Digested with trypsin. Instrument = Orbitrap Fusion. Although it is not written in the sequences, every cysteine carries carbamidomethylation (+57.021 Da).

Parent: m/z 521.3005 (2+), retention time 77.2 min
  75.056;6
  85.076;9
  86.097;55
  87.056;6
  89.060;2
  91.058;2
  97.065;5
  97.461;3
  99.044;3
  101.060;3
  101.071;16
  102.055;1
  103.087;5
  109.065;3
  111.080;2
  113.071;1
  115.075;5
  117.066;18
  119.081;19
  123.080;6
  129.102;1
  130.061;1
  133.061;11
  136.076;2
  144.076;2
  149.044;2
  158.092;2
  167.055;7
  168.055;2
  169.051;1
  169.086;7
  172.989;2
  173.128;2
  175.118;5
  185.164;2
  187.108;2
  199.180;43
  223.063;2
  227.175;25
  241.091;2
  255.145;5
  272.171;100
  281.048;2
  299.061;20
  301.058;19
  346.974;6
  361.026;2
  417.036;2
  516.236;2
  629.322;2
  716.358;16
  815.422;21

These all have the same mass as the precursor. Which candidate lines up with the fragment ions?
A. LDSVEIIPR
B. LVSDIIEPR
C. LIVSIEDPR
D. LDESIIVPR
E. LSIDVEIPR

The answer is C. Matched fragment ions of the b and y series: 2 for A, 2 for B, 7 for C, 2 for D and 2 for E.

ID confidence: 99%
Peak assignments:
mz,ion
86.097,imm L/I
102.055,imm E
158.092,y1-NH3
175.118,y1
187.108,VS internal
199.180,a2
227.175,b2
255.145,y2-NH3
272.171,y2
516.236,y4
629.322,y5
716.358,y6
815.422,y7